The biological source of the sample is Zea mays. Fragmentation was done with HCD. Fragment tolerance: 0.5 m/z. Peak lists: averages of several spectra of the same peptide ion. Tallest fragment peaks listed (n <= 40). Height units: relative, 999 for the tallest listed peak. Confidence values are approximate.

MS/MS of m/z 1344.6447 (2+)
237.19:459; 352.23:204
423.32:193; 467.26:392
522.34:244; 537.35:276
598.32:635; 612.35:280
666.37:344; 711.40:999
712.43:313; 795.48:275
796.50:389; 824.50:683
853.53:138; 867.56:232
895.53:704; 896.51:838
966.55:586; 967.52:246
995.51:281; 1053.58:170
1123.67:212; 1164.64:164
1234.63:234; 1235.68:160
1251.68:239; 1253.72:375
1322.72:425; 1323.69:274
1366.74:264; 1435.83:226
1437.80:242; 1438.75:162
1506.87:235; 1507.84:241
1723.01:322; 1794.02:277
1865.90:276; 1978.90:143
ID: VHDDMLLAASEALAQQVTEENFEK, probability 99%
Monoisotopic mass: 2687.2749 Da
Bonds covered: 20 of 23
What each peak is: b2 (237.19), b3 (352.23), y3 (423.32), b4 (467.26), y4 (537.35), b5 (598.32), y5 (666.37), b6 (711.40), b6+i (712.43), y6 (795.48), a7 (796.50), b7 (824.50), a8 (867.56), b8 (895.53), y7 (896.51), b9 (966.55), b9+i (967.52), y8 (995.51), b10 (1053.58), y9 (1123.67), b11-18 (1164.64), y10-17 (1234.63), y10 (1251.68), b12 (1253.72), y11 (1322.72), y11+i (1323.69), b13 (1366.74), y12 (1435.83), b14 (1437.80), b14+i (1438.75), y13 (1506.87), y13+i (1507.84), y15 (1723.01), y16 (1794.02)